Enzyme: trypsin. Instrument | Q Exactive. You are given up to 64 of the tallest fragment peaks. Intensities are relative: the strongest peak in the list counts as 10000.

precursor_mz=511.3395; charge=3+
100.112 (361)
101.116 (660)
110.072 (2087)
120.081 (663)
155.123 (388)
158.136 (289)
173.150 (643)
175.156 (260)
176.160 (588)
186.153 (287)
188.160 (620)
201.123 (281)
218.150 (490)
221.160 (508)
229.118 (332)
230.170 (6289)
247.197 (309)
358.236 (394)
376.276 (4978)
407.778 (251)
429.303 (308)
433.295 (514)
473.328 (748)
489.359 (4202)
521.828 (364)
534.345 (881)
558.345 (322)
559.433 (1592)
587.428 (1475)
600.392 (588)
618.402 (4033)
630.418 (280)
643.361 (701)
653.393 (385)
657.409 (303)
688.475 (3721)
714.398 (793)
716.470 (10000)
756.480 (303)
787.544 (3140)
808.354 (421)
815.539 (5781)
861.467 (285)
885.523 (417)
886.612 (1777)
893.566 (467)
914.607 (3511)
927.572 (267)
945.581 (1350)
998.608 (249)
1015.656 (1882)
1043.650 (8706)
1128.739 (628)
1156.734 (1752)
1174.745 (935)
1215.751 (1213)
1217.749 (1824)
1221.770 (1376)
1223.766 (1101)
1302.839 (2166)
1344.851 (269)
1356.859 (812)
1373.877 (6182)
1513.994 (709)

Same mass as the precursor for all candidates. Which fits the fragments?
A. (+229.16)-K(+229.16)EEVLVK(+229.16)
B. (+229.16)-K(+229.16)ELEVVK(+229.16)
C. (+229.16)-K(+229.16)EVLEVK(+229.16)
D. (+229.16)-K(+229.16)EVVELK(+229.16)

D
Matching b and y ions: 5 for A, 5 for B, 6 for C and 10 for D.

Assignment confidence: 99%
Fragment annotation:
376.28,y1
489.36,y2
618.40,y3
945.58,y6
587.43,b1
716.47,b2
815.54,b3
914.61,b4
1043.65,b5
1156.73,b6
600.39,y3-H2O
927.57,y6-H2O
559.43,a1
688.48,a2
787.54,a3
886.61,a4
1015.66,a5
1128.74,a6
201.12,internal EV-CO
229.12,internal EV
230.17,cleaved tag